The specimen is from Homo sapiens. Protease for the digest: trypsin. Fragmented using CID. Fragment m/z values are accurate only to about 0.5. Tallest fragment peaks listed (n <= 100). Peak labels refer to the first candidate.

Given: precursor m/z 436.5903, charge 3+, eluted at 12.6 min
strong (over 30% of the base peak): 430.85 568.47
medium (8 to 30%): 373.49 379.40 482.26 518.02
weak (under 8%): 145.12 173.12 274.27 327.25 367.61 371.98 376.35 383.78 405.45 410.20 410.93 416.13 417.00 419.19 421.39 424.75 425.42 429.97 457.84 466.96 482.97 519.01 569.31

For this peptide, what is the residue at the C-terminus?
Lysine, K.

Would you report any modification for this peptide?
Yes, list a TMT 6/10/11-plex tag on K7 and a TMT 6/10/11-plex tag on K8.

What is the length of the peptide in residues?
It has 8 residues.

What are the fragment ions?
{"y1": 376.35, "y3 2+": 424.75, "y4 2+": 482.26, "y5 2+": 518.02, "y6 2+": 568.47, "y6 3+": 379.40, "b7 2+": 466.96, "y6-H2O 3+": 373.49, "a2": 145.12, "p-H2O 3+": 430.85}

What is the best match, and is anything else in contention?
TATADDK[TMT6plex]K[TMT6plex] [0.99]

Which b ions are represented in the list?
b7.

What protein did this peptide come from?
Transcription factor BTF3 (BTF3, P20290), residues 80 to 87; it is shared, with other genes numbering 1.

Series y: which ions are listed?
y1, y3, y4, y5 and y6.

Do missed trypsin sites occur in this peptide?
Missed after K7; count 1.